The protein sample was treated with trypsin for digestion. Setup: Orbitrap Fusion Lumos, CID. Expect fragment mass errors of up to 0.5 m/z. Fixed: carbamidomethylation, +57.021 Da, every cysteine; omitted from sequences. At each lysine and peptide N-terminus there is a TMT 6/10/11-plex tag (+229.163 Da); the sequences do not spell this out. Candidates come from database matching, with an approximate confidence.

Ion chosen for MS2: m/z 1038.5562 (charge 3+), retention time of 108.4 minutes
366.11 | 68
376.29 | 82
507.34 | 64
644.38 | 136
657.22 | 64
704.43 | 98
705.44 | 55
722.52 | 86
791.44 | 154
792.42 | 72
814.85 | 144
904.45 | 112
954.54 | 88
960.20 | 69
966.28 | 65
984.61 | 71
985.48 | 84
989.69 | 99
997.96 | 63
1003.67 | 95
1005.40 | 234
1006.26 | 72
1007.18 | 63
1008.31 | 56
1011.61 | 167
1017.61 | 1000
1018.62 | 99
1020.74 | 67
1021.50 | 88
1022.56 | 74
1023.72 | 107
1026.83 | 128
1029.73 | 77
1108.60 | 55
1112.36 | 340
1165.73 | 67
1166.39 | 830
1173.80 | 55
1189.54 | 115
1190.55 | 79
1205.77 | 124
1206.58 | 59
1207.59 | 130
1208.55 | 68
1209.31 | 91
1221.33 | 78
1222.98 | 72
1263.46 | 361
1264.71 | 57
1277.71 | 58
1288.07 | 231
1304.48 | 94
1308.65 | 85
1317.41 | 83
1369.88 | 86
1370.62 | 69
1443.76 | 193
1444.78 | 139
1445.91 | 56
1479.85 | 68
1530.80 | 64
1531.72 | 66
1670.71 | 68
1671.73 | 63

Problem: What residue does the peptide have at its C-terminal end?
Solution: K, lysine.

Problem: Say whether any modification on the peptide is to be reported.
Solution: Yes. Modification(s): oxidation on M11.

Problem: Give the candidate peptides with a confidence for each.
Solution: FVLDTSESVTM(+15.99)QSPTDILLFHMK
Probability correct: 0.99

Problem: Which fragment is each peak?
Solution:
| m/z | ion |
|---|---|
| 1017.61 | y6 |
| 1263.46 | y20(2+) |
| 1443.76 | y10 |
| 791.44 | y4 |
| 1444.78 | y10+i |
| 644.38 | y3 |
| 1207.59 | b9 |
| 1205.77 | y19(2+) |
| 1189.54 | b9-H2O |
| 904.45 | y5 |
| 1018.62 | y6+i |
| 704.43 | b4 |
| 1003.67 | y15(2+) |
| 1304.48 | b21(2+) |
| 1021.50 | b7 |
| 1369.88 | b22(2+) |
| 722.52 | y10(2+) |
| 1308.65 | b10 |
| 376.29 | y1 |
| 1190.55 | b9-H2O+i |
| 1670.71 | b13 |
| 1208.55 | b9+i |
| 1531.72 | y11+i |
| 507.34 | y2 |
| 1530.80 | y11 |
| 1671.73 | b13+i |
| 705.44 | b4+i |
| 1108.60 | b8 |

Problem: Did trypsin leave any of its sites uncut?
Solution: Missed cleavages: none.

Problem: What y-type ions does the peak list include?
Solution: y1, y2, y3, y4, y5, y6, y10, y11, y15, y19 and y20.

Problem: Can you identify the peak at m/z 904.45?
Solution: m/z 904.45, ion y5, the last 5 residues (LFHMK), charge 1+.